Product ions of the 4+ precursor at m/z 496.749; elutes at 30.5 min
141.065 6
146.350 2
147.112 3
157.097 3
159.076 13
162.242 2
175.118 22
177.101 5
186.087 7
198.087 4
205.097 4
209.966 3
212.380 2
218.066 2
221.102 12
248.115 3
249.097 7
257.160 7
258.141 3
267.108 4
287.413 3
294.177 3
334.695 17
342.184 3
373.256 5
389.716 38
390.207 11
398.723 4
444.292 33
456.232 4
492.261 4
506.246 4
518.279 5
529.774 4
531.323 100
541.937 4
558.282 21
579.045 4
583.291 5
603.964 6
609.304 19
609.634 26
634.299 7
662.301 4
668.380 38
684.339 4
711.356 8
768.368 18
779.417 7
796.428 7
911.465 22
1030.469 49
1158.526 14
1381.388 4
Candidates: {"GTGQRPSGQGFDQHSAVVR": "99%"}
Modified residues: none | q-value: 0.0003 | Neutral mass: 1982.967 Da | Residues the ladder does not order: G1-T2, G3-S7, G8-Q9
Labelled peaks: 141.065 is b2-18; 159.076 is b2; 175.118 is y1; 177.101 is GF-28 internal; 186.087 is GQ internal; 198.087 is b3-18; 205.097 is GF internal; 257.160 is y2-17; 334.695 is y6^2; 373.256 is y3; 389.716 is y7-18^2; 390.207 is y7-17^2; 398.723 is y7^2; 444.292 is y4; 456.232 is y8^2; 529.774 is y9^2; 531.323 is y5; 558.282 is y10^2; 609.304 is y17^3; 609.634 is y17^3+i; 668.380 is y6; 684.339 is b7; 779.417 is y7-17; 911.465 is y8

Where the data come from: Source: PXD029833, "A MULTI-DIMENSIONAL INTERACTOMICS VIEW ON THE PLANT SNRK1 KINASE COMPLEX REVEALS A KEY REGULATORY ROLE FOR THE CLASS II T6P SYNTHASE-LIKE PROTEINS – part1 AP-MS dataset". Source species: Arabidopsis thaliana. Enzyme: trypsin.